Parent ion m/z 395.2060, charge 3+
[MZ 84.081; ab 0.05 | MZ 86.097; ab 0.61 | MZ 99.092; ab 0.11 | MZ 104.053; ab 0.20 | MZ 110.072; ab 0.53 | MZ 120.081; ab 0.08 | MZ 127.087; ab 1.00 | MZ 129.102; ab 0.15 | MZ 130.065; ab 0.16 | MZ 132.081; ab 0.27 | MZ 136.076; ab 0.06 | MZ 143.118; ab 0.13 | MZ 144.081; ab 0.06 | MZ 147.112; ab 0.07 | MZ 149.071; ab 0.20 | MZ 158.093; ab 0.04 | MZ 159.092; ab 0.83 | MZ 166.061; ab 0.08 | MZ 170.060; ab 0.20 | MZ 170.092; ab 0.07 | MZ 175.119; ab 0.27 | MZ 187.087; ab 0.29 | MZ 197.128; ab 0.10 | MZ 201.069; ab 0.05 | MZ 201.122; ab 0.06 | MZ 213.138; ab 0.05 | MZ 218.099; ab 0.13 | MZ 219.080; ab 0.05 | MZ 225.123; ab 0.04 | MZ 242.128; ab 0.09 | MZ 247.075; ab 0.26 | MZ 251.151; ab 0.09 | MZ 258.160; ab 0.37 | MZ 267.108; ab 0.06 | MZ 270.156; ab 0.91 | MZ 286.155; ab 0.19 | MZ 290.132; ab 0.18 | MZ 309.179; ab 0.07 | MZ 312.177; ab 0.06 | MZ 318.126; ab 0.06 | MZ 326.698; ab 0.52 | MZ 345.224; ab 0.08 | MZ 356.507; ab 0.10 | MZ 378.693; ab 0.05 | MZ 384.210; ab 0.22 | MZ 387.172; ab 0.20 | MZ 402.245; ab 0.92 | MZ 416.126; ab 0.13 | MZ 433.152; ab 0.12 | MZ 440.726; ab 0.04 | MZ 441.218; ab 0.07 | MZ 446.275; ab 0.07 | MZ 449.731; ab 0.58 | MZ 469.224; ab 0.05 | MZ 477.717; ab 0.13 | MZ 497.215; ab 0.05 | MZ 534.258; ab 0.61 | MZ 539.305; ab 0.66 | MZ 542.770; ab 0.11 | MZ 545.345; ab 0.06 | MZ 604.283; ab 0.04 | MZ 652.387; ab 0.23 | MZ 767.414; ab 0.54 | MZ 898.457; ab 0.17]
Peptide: VWMDIHGGIR
Certainty: 99%
Close rivals: none close
PTMs: none
Matched intensity: 68%
Bonds covered: 8 of 9
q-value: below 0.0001
Protein match: TIR domain-containing protein (NEMVEDRAFT_v1g243976, A7SAI7)
Protein positions: 30-39
Protein's organism: Nematostella vectensis
Peaks accounted for:
y1+ +R: 175.119
y3+ +GI: 345.224
y4+ +G: 402.245
y5+ +H: 539.305
y5++: 270.156
y6+ +I: 652.387
y6++: 326.698
y7+ +D: 767.414
y7++: 384.210
y8+ +M: 898.457
y8++: 449.731
y9++ +W: 542.770
b2+ +VW: 286.155
y1-NH3+: 158.093
y8-H2O++: 440.726
y8-NH3++: 441.218
y9-NH3++: 534.258
a2+: 258.160
int MD-CO: 219.080
int MD: 247.075
int IH: 251.151
int WM-CO: 290.132
int WM: 318.126
int WMD: 433.152
int MDIH: 497.215
Imm-L/I: 86.097
Imm-M: 104.053
Imm-H: 110.072
Imm-W: 159.092

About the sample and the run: This one is from Nematostella vectensis. The peptides come from proteins digested with trypsin. Fragmentation: HCD; instrument: Q Exactive.